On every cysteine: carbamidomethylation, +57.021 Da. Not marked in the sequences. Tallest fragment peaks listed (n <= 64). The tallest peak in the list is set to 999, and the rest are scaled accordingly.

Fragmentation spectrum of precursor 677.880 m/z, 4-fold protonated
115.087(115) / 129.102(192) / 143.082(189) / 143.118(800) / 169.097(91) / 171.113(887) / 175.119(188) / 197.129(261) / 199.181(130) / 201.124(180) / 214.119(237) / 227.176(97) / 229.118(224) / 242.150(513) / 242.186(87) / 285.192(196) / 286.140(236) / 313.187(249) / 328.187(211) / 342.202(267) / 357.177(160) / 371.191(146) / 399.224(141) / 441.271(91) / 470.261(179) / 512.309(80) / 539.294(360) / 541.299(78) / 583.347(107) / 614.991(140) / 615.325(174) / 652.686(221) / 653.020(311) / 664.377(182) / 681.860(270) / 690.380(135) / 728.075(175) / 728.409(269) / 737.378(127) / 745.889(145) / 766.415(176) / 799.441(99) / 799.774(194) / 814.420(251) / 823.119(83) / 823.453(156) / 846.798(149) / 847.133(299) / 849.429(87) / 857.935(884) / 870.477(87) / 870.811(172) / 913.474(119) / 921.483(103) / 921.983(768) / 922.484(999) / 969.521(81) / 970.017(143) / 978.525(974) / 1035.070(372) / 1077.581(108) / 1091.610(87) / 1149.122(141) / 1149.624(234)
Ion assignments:
175.119 y1 +R
664.377 y6
921.483 y8 +QE
1077.581 y9 +R
539.294 y9^2
681.860 y12^2 +GLD
745.889 y13^2 +Q
814.420 y14^2 +H
857.935 y15^2 +S
921.983 y16^2 +K
614.991 y16^3
978.525 y17^2 +I
652.686 y17^3
1035.070 y18^2 +I
690.380 y18^3
1091.610 y19^2 +L
728.075 y19^3
1149.122 y20^2 +D
766.415 y20^3
799.441 y21^3 +V
823.119 y22^3 +A
846.798 y23^3 +A
870.477 y24^3 +A
171.113 b2 +VA
242.150 b3 +A
313.187 b4 +A
737.378 y13-17^2
849.429 y15-17^2
913.474 y16-17^2
969.521 y17-18^2
970.017 y17-17^2
143.118 a2
285.192 a4
115.087 internal AA-28
143.082 internal AA
199.181 internal LI-28
201.124 internal LS
214.119 internal AAA
227.176 internal LI
229.118 internal DL
242.186 internal IK
286.140 internal AVD
328.187 internal VDL
342.202 internal DLI
357.177 internal AAVD
371.191 internal QEL
399.224 internal AVDL
441.271 internal VDLI
615.325 y16^3 13C
653.020 y17^3 13C
728.409 y19^3 13C
799.774 y21^3 13C
823.453 y22^3 13C
847.133 y23^3 13C
870.811 y24^3 13C
922.484 y16^2 13C
1149.624 y20^2 13C
What it could be:
  VAAAVDLIIKSHQGLDRQELSFAAR (99%)
Modified residues: none | Elemental formula: C119H198N36O36 | Explained intensity: 94% | Source protein: Fatty acid synthase (FASN, P49327) | Position in protein: 2397-2421 | Observed mass: 2707.491 Da | Residues the ladder does not order: G14-D16, Q18-E19, L20-A24

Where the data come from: The analysed material came from Homo sapiens. The proteins were cleaved with trypsin. Fragmentation was carried out by HCD.